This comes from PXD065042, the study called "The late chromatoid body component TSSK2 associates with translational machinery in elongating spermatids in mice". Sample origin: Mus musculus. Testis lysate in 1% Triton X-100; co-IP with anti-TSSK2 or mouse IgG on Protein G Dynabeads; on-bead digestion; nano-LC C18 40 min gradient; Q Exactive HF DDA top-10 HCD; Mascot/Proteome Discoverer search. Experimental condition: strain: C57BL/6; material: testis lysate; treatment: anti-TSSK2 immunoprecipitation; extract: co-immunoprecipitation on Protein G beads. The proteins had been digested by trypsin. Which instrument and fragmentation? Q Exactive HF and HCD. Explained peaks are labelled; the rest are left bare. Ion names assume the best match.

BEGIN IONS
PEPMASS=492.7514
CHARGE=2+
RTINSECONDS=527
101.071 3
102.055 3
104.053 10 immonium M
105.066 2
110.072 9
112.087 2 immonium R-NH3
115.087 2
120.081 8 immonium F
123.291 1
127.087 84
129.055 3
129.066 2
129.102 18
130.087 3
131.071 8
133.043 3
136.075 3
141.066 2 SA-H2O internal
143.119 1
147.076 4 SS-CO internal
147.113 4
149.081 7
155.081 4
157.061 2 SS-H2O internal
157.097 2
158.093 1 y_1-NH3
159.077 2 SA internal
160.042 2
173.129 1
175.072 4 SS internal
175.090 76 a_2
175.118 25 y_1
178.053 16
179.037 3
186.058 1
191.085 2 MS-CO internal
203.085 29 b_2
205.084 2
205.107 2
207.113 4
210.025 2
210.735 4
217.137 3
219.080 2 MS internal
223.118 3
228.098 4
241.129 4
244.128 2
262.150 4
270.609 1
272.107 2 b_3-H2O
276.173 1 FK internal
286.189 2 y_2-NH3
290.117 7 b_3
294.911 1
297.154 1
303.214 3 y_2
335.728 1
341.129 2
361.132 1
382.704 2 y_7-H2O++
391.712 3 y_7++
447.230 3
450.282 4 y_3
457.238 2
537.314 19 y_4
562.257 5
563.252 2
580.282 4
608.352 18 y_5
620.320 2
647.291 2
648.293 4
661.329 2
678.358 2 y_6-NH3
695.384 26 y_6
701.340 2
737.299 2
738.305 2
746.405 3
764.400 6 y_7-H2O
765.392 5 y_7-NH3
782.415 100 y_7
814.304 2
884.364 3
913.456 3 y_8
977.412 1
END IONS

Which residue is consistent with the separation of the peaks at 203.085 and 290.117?
Measured gap 87.032 versus residue mass 87.032: a match to serine (S).

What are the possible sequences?
AMSSASFKR
Probability: 99%
Also possible: none found

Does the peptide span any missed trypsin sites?
The peptide has 1, after K8.

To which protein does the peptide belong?
Testis-specific serine/threonine-protein kinase 2 (Tssk2, O54863), residues 279 to 287.

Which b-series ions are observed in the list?
b2 and b3.